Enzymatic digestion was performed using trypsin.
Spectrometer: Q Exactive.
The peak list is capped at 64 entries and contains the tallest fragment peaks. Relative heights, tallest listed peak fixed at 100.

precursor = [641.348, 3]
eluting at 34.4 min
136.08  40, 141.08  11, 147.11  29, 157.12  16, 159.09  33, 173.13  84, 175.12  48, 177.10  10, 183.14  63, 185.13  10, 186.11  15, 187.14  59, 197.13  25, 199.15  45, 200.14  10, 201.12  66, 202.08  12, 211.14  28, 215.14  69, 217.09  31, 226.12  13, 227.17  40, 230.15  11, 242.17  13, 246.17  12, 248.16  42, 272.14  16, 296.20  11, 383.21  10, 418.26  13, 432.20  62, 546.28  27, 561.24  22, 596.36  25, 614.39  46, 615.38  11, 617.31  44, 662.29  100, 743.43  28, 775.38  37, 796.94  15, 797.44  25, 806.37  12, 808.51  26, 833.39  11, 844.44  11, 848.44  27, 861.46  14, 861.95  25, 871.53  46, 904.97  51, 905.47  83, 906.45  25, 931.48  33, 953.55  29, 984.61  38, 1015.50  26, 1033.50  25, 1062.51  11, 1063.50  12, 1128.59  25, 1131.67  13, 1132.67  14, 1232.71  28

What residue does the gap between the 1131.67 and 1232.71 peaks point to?
Here the gap is 101.04, a match for threonine (T) with its residue mass of 101.05.

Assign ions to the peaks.
147.11 y1 | 159.09 immonium W | 173.13 a2 | 201.12 b2 | 230.15 y2-18 | 248.16 y2 | 418.26 y4 | 614.39 y6 | 743.43 y7 | 796.94 y14^2+ | 797.44 y14^2+ 13C | 861.46 y15^2+ | 871.53 y8 | 904.97 y16^2+ | 905.47 y16^2+ 13C | 984.61 y9 | 1033.50 b9-18 | 1131.67 y10 | 1132.67 y10 13C | 1232.71 y11

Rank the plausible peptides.
* ISESSWTFIKEPVGITK, very high, 99%

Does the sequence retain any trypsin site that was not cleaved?
Cleavage was missed after K10, for a total of 1.

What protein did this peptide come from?
Beta-galactosidase (GSMUA_133500.1, A0A804IUJ0, Musa acuminata), residues 458 to 474; the same sequence is also encoded elsewhere (other genes: 1).

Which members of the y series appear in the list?
y1, y2, y4, y6, y7, y8, y9, y10, y11, y14, y15 and y16.